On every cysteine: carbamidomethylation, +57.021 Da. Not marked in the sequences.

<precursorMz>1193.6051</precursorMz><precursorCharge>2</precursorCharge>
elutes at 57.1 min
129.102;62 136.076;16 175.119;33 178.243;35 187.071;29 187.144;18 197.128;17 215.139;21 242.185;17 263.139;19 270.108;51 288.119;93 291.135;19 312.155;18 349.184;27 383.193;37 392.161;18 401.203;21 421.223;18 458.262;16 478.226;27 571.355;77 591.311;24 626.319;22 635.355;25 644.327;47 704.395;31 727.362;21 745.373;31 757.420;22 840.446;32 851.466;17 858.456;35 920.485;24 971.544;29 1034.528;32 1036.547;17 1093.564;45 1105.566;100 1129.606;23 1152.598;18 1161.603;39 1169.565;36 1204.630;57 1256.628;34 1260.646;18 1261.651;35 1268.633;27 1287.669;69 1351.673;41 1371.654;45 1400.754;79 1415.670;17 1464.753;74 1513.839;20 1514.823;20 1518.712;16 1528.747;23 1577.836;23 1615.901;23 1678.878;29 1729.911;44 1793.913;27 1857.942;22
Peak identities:
Imm-Y	136.076
y1	175.119
b2	187.071
b3-H2O	270.108
b3	288.119
b4-H2O	383.193
b4	401.203
y3	421.223
int(TLKD)	458.262
y5-CH4SO	571.355
b6-H2O	626.319
y5	635.355
b6	644.327
b7-H2O	727.362
b7	745.373
y7-CH4SO	757.420
b8-H2O	840.446
b8	858.456
y8-CH4SO	920.485
b9	971.544
y9-CH4SO	1034.528
y10-CH4SO	1105.566
prec-CH4SO++	1161.603
y10	1169.565
y11-CH4SO	1204.630
y11	1268.633
y12-CH4SO	1351.673
y12	1415.670
y13-CH4SO	1464.753
y13	1528.747
y14-CH4SO	1577.836
y15-CH4SO	1678.878
y16-CH4SO	1793.913
Possible peptides:
* GETLKDTILM(+15.99)VANYADTIVM(+15.99)R (99%)
Mods: oxidation on M10 and oxidation on M20
Chemical formula: C102H172N26O35S2
Mass error: +1.5 ppm
Explained intensity: 57%
Backbone bonds with an ion: 12 of 20
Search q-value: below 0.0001
Protein's organism: Prevotella intermedia
Precursor neutral mass: 2385.196 Da
Residues whose order the peaks leave open: G1-E2, K5-D6, A12-D16, T17-I18, V19-M20

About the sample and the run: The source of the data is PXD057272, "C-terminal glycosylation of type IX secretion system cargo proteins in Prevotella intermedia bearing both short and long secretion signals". The sample under study is from Prevotella intermedia ATCC 25611 = DSM 20706. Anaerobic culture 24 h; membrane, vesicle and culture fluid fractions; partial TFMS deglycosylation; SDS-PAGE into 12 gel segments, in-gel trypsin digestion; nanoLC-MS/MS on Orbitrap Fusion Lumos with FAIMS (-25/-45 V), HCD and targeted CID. Digestion was done with trypsin. MS/MS acquired on Orbitrap Fusion Lumos.